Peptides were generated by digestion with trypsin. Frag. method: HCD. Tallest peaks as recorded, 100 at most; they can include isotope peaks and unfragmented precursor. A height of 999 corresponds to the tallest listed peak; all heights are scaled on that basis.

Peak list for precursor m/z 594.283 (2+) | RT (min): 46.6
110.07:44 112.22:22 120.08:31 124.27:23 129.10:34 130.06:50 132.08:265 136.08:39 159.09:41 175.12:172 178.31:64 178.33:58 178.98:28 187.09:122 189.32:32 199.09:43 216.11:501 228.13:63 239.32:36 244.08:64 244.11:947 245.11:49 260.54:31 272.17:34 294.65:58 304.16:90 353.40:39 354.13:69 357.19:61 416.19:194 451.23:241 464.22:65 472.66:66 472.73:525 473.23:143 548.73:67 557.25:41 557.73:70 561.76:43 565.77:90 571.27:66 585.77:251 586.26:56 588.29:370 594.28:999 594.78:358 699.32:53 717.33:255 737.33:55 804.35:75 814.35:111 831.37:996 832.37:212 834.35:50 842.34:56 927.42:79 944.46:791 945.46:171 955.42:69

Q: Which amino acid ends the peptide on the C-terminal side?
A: Arginine (R)

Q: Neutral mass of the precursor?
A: Using (m/z − 1.00728) × 2, the mass is 1186.551 Da.

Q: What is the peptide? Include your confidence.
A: GWLNEHFER (99%)

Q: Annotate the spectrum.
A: 175.12 -> y1; 304.16 -> y2; 451.23 -> y3; 588.29 -> y4; 294.65 -> y4^2; 717.33 -> y5; 831.37 -> y6; 416.19 -> y6^2; 944.46 -> y7; 472.73 -> y7^2; 565.77 -> y8^2; 244.11 -> b2; 357.19 -> b3; 737.33 -> b6; 571.27 -> y4-NH3; 699.32 -> y5-H2O; 814.35 -> y6-NH3; 927.42 -> y7-NH3; 464.22 -> y7-NH3^2; 216.11 -> a2; 585.77 -> p-NH3^2; 594.28 -> p^2; 228.13 -> LN internal; 110.07 -> Imm-H; 120.08 -> Imm-F; 159.09 -> Imm-W; 245.11 -> b2 iso1; 473.23 -> y7^2 iso1; 594.78 -> p^2 iso1; 832.37 -> y6 iso1; 945.46 -> y7 iso1